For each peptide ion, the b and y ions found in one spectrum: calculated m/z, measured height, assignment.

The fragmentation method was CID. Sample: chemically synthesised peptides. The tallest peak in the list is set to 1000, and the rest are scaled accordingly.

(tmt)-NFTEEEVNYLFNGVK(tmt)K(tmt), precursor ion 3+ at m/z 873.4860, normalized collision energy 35
Peak: 344.2131, Intensity: 135 b1
Peak: 367.2704, Intensity: 81 y2 2+
Peak: 376.2757, Intensity: 541 y1
Peak: 416.8047, Intensity: 54 y3 2+
Peak: 445.3154, Intensity: 270 y4 2+
Peak: 491.2816, Intensity: 189 b2
Peak: 502.3369, Intensity: 189 y5 2+
Peak: 575.8711, Intensity: 432 y6 2+
Peak: 592.3292, Intensity: 162 b3
Peak: 632.4131, Intensity: 297 y7 2+
Peak: 713.9448, Intensity: 351 y8 2+
Peak: 721.3718, Intensity: 324 b4
Peak: 733.5336, Intensity: 541 y2
Peak: 770.9662, Intensity: 324 y9 2+
Peak: 820.5004, Intensity: 1000 y10 2+
Peak: 832.6021, Intensity: 378 y3
Peak: 850.4144, Intensity: 676 b5
Peak: 885.0217, Intensity: 162 y11 2+
Peak: 889.6235, Intensity: 351 y4
Peak: 949.5430, Intensity: 135 y12 2+
Peak: 979.4570, Intensity: 487 b6
Peak: 1003.6664, Intensity: 459 y5
Peak: 1014.0643, Intensity: 135 y13 2+
Peak: 1064.5881, Intensity: 297 y14 2+
Peak: 1078.5254, Intensity: 324 b7
Peak: 1122.0911, Intensity: 676 b15 2+
Peak: 1138.1223, Intensity: 351 y15 2+
Peak: 1150.7349, Intensity: 648 y6
Peak: 1192.5684, Intensity: 351 b8
Peak: 1263.8190, Intensity: 216 y7
Peak: 1355.6317, Intensity: 270 b9
Peak: 1426.8822, Intensity: 27 y8
Peak: 1468.7157, Intensity: 135 b10
Peak: 1540.9252, Intensity: 81 y9
Peak: 1615.7842, Intensity: 81 b11
Peak: 1729.8270, Intensity: 81 b12

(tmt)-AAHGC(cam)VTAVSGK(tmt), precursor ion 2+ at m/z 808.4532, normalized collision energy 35
Peak: 301.2073, Intensity: 240 b1
Peak: 372.2444, Intensity: 420 b2
Peak: 376.2757, Intensity: 100 y1
Peak: 396.2448, Intensity: 10 y6 2+
Peak: 433.2972, Intensity: 310 y2
Peak: 463.7394, Intensity: 10 b7 2+
Peak: 499.2580, Intensity: 10 b8 2+
Peak: 509.3033, Intensity: 390 b3
Peak: 520.3292, Intensity: 850 y3
Peak: 554.3051, Intensity: 10 y9 2+
Peak: 566.3248, Intensity: 170 b4
Peak: 619.3976, Intensity: 400 y4
Peak: 620.8189, Intensity: 120 b11 2+
Peak: 622.8346, Intensity: 210 y10 2+
Peak: 658.3531, Intensity: 150 y11 2+
Peak: 690.4348, Intensity: 380 y5
Peak: 726.3555, Intensity: 330 b5
Peak: 791.4824, Intensity: 770 y6
Peak: 825.4239, Intensity: 210 b6
Peak: 890.5508, Intensity: 290 y7
Peak: 926.4716, Intensity: 120 b7
Peak: 997.5087, Intensity: 280 b8
Peak: 1050.5815, Intensity: 270 y8
Peak: 1096.5770, Intensity: 480 b9
Peak: 1107.6029, Intensity: 1000 y9
Peak: 1183.6091, Intensity: 100 b10
Peak: 1240.6306, Intensity: 40 b11
Peak: 1244.6619, Intensity: 550 y10
Peak: 1315.6990, Intensity: 250 y11

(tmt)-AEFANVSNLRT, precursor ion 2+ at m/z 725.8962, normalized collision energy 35
Peak: 276.1666, Intensity: 10 y2
Peak: 301.2073, Intensity: 140 b1
Peak: 345.2007, Intensity: 20 y6 2+
Peak: 389.2507, Intensity: 30 y3
Peak: 402.2221, Intensity: 100 y7 2+
Peak: 430.2499, Intensity: 310 b2
Peak: 503.2936, Intensity: 30 y4
Peak: 511.2749, Intensity: 20 y9 2+
Peak: 577.3184, Intensity: 210 b3
Peak: 590.3256, Intensity: 120 y5
Peak: 648.3555, Intensity: 230 b4
Peak: 666.3671, Intensity: 1000 b10 2+
Peak: 689.3940, Intensity: 110 y6
Peak: 762.3984, Intensity: 460 b5
Peak: 803.4370, Intensity: 120 y7
Peak: 861.4668, Intensity: 240 b6
Peak: 874.4741, Intensity: 220 y8
Peak: 948.4988, Intensity: 130 b7
Peak: 1021.5425, Intensity: 400 y9
Peak: 1062.5417, Intensity: 170 b8
Peak: 1150.5851, Intensity: 200 y10
Peak: 1175.6259, Intensity: 90 b9

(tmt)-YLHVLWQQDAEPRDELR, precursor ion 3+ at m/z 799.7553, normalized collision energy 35
Peak: 288.2030, Intensity: 280 y2
Peak: 322.1919, Intensity: 60 b3 2+
Peak: 371.7261, Intensity: 60 b4 2+
Peak: 393.2336, Intensity: 530 b1
Peak: 417.2456, Intensity: 160 y3
Peak: 428.2681, Intensity: 40 b5 2+
Peak: 457.7382, Intensity: 20 y7 2+
Peak: 493.2567, Intensity: 390 y8 2+
Peak: 506.3176, Intensity: 120 b2
Peak: 521.3078, Intensity: 20 b6 2+
Peak: 532.2725, Intensity: 40 y4
Peak: 550.7702, Intensity: 20 y9 2+
Peak: 585.3371, Intensity: 60 b7 2+
Peak: 614.7994, Intensity: 10 y10 2+
Peak: 643.3765, Intensity: 160 b3
Peak: 649.3664, Intensity: 30 b8 2+
Peak: 678.8287, Intensity: 20 y11 2+
Peak: 688.3737, Intensity: 10 y5
Peak: 706.8798, Intensity: 50 b9 2+
Peak: 742.4449, Intensity: 200 b4
Peak: 771.8684, Intensity: 140 y12 2+
Peak: 785.4265, Intensity: 110 y6
Peak: 806.9197, Intensity: 10 b11 2+
Peak: 828.4105, Intensity: 110 y13 2+
Peak: 855.5290, Intensity: 150 b5
Peak: 877.9446, Intensity: 80 y14 2+
Peak: 933.4966, Intensity: 50 b13 2+
Peak: 946.4741, Intensity: 180 y15 2+
Peak: 985.5061, Intensity: 40 y8
Peak: 991.0101, Intensity: 320 b14 2+
Peak: 1003.0161, Intensity: 170 y16 2+
Peak: 1041.6083, Intensity: 220 b6
Peak: 1055.5314, Intensity: 1000 b15 2+
Peak: 1100.5331, Intensity: 10 y9
Peak: 1112.0735, Intensity: 120 b16 2+
Peak: 1169.6669, Intensity: 30 b7
Peak: 1297.7255, Intensity: 20 b8
Peak: 1412.7524, Intensity: 200 b9
Peak: 1483.7896, Intensity: 10 b10
Peak: 1612.8322, Intensity: 120 b11

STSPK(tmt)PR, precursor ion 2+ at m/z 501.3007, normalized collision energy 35
Peak: 175.1190, Intensity: 80 y1
Peak: 189.0870, Intensity: 40 b2
Peak: 272.1717, Intensity: 280 y2
Peak: 276.1190, Intensity: 20 b3
Peak: 363.7448, Intensity: 1000 y4 2+
Peak: 373.1718, Intensity: 60 b4
Peak: 407.2608, Intensity: 850 y5 2+
Peak: 414.2448, Intensity: 10 b6 2+
Peak: 457.7847, Intensity: 160 y6 2+
Peak: 629.4296, Intensity: 60 y3
Peak: 726.4824, Intensity: 370 y4
Peak: 730.4297, Intensity: 530 b5
Peak: 813.5144, Intensity: 190 y5
Peak: 827.4824, Intensity: 90 b6

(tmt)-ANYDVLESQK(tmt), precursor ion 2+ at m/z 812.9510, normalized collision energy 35
Peak: 301.2073, Intensity: 60 b1
Peak: 376.2757, Intensity: 160 y1
Peak: 415.2502, Intensity: 100 b2
Peak: 504.3343, Intensity: 80 y2
Peak: 578.3136, Intensity: 90 b3
Peak: 591.3663, Intensity: 460 y3
Peak: 693.3405, Intensity: 1000 b4
Peak: 720.4089, Intensity: 240 y4
Peak: 792.4089, Intensity: 270 b5
Peak: 833.4930, Intensity: 280 y5
Peak: 905.4930, Intensity: 220 b6
Peak: 932.5614, Intensity: 760 y6
Peak: 1034.5356, Intensity: 370 b7
Peak: 1047.5884, Intensity: 200 y7
Peak: 1121.5676, Intensity: 60 b8
Peak: 1210.6517, Intensity: 110 y8
Peak: 1249.6262, Intensity: 100 b9
Peak: 1324.6946, Intensity: 190 y9

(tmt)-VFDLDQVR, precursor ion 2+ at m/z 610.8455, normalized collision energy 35
Peak: 175.1190, Intensity: 30 y1
Peak: 274.1874, Intensity: 20 y2
Peak: 329.2386, Intensity: 160 b1
Peak: 402.2459, Intensity: 730 y3
Peak: 476.3070, Intensity: 80 b2
Peak: 517.2729, Intensity: 30 y4
Peak: 591.3340, Intensity: 1000 b3
Peak: 630.3569, Intensity: 900 y5
Peak: 704.4180, Intensity: 130 b4
Peak: 745.3839, Intensity: 70 y6
Peak: 819.4450, Intensity: 880 b5
Peak: 892.4523, Intensity: 250 y7
Peak: 947.5035, Intensity: 200 b6
Peak: 1046.5720, Intensity: 110 b7